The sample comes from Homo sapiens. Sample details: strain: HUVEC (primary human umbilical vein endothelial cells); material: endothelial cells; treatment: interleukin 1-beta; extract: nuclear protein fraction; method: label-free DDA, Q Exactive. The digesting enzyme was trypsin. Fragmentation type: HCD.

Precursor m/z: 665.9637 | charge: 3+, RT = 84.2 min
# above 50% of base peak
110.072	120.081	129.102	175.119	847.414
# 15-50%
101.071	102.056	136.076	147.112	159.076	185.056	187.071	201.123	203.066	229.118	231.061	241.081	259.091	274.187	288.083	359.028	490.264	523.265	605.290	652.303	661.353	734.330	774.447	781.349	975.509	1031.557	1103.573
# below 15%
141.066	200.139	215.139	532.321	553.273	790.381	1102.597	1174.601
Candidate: DDGEEEFAGAKLEDSEVR
Reliability: very strong
Calculated monoisotopic mass: 1994.8705 Da; Backbone bonds with an ion: 12 of 17; From protein: Cell cycle and apoptosis regulator protein 2 (CCAR2, Q8N163); Protein positions: 657-674; Protein's organism: Homo sapiens; Measured neutral mass: 1994.869 Da; Residues whose order the peaks leave open: E5-F7, G9-A10, S15-E16
Peaks accounted for: 102.06 is E immonium | 120.08 is F immonium | 159.08 is int. GE-CO | 175.12 is y1 | 187.07 is int. GE | 200.14 is int. AK | 201.12 is int. EV-CO | 203.07 is a2 | 229.12 is int. EV | 231.06 is b2 | 241.08 is int. EE-H2O | 259.09 is int. EE | 274.19 is y2 | 288.08 is b3 | 490.26 is y4 | 605.29 is y5 | 734.33 is y6 | 790.38 is y14²⁺ | 847.41 is y7 | 975.51 is y8 | 1103.57 is y10 | 1174.60 is y11